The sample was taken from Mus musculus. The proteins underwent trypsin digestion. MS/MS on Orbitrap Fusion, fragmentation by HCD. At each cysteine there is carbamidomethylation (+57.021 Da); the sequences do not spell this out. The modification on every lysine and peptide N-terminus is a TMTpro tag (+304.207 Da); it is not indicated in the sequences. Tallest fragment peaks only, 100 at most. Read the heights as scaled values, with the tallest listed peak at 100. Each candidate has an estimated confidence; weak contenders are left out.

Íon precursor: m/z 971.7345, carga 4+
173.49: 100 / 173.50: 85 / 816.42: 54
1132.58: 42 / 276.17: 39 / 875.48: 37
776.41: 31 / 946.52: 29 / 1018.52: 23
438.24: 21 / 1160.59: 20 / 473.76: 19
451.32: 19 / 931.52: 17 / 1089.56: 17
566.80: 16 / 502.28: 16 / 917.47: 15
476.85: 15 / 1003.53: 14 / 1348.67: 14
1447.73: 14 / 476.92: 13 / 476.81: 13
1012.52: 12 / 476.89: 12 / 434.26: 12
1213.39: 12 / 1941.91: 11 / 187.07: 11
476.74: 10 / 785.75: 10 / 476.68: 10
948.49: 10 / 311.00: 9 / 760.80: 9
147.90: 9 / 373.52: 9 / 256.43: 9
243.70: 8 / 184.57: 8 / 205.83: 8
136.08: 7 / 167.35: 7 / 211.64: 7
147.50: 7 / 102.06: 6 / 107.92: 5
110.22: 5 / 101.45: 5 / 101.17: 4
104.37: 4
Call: EINDVAGEIDSVTSSGTAPSTTVSTAATTPGSAIDTR
Match probability: 0.90
Modifications: only the fixed ones
Theoretical neutral mass: 3882.9143 Da
Share of listed intensity explained: 40%
Backbone bonds with an ion: 14 of 36
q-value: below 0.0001
From protein: Centrosomal protein of 170 kDa (Cep170, Q6A065)
Organism: Mus musculus
Precursor neutral mass: 3882.909 Da
Order not shown by the fragments: I2-D4, I9-S11, V12-V23, S24-T25, P30-D35, T36-R37
Ions assigned: 102.06 E immonium, 276.17 y2, 434.26 b1, 776.41 b4, 816.42 y8, 875.48 b5, 917.47 y9, 946.52 b6, 1003.53 b7, 1018.52 y10, 1089.56 y11, 1132.58 b8, 1160.59 y12, 1348.67 y14, 1447.73 b11